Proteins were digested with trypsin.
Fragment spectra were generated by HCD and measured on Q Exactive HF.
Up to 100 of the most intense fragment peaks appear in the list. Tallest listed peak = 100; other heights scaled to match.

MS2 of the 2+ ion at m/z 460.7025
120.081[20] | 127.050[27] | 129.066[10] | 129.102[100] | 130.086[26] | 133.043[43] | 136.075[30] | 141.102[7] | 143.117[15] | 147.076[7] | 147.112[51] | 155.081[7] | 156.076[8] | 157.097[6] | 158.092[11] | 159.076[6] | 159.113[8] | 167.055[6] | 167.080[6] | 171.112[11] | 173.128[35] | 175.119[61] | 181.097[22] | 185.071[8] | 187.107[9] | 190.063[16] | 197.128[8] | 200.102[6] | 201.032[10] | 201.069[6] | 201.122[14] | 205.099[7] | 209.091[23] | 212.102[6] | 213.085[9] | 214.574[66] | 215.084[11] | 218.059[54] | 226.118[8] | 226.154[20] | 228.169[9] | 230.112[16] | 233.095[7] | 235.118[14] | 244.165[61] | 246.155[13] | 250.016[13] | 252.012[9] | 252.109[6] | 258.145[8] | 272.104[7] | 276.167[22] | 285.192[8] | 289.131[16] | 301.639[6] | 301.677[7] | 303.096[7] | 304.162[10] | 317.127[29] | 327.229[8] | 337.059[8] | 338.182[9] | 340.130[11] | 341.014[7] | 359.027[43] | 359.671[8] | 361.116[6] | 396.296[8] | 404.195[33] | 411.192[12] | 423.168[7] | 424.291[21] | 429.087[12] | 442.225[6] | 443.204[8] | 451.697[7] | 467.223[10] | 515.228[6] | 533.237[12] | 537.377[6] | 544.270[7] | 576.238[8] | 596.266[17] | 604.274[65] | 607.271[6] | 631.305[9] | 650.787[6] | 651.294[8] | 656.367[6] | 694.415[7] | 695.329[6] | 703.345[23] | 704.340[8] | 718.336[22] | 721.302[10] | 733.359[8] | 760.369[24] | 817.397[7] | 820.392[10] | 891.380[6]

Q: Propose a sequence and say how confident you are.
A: C[Carbamidomethyl]GVAEC[Carbamidomethyl]PK
Reliability: 99%

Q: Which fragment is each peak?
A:
147.112 → y1
244.165 → y2
404.195 → y3
533.237 → y4
604.274 → y5
703.345 → y6
760.369 → y7
218.059 → b2
317.127 → b3
129.102 → y1-H2O
130.086 → y1-NH3
226.154 → y2-H2O
515.228 → y4-H2O
133.043 → a1
190.063 → a2
289.131 → a3
451.697 → parent-H2O++
361.116 → int AEC[Carbamidomethyl]

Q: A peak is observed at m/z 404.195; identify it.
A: The ion y3 accounts for m/z 404.195: the last 3 residues (CPK), charge 1+.